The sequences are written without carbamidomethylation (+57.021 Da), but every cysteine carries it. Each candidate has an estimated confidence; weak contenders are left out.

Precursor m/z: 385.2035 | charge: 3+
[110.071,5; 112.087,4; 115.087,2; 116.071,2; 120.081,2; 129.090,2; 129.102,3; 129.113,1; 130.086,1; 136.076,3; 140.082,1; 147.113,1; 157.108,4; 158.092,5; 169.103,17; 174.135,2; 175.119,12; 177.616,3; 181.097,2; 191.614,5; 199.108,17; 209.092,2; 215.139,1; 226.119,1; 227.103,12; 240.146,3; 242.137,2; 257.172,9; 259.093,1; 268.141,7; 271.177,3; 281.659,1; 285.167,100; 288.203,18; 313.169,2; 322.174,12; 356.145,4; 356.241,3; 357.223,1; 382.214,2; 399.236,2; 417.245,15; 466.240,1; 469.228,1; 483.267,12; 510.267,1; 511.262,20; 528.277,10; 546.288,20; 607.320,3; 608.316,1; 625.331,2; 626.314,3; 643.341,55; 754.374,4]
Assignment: RQPEPEELR
Probability: 99%
Formula: C48H80N16O17
Calculated mass: 1152.5887 Da
Error: -0.1 ppm
Intensity explained: 85%
Bond coverage: 7 of 8
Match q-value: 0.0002
Assignments: y1 (175.119), y2 (288.203), y3 (417.245), y4 (546.288), y5 (643.341), y5++ (322.174), b2 (285.167), b3++ (191.614), b4 (511.262), b5 (608.316), y1-H2O (157.108), y1-NH3 (158.092), y2-NH3 (271.177), y3-H2O (399.236), y4-H2O (528.277), y5-H2O (625.331), y5-NH3 (626.314), y5-H2O++ (313.169), y6-H2O (754.374), b2-NH3 (268.141), a1 (129.113), a2 (257.172), a4 (483.267), PE-CO internal (199.108), PE-H2O internal (209.092), QP internal (226.119), PE internal (227.103), EE internal (259.093), EPE internal (356.145), PEEL internal (469.228), Imm-R-NH3 (112.087)

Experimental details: The digest was prepared with trypsin. The peptide ions were fragmented by HCD; the mass spectrometer was Orbitrap Exploris 480.